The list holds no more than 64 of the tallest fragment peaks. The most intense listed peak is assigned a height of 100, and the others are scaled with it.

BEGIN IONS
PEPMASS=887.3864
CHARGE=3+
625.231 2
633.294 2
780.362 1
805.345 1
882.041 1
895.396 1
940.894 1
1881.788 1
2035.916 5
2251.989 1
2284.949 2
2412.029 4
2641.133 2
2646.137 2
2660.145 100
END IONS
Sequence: TFC[+57.0215]SEPEK[+86.0368]VDKDNEDFQESNR [0.20] or TFC[+57.0215]SEPEKVDK[+86.0368]DNEDFQESNR [0.15]
Same sequence; the site is what is uncertain.
Annotation for the leading candidate:
625.231 b5+
633.294 y5+
780.362 y6+
895.396 y7+
940.894 b15++
2035.916 y16+
2251.989 y18+
2284.949 b18+
2412.029 y19+
2660.145 p+

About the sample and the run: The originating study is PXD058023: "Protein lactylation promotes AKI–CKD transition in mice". Source organism: Mus musculus. Digested with trypsin. Instrument: timsTOF Pro. Fragments with a clear isotope pattern were recalculated as singly charged ions.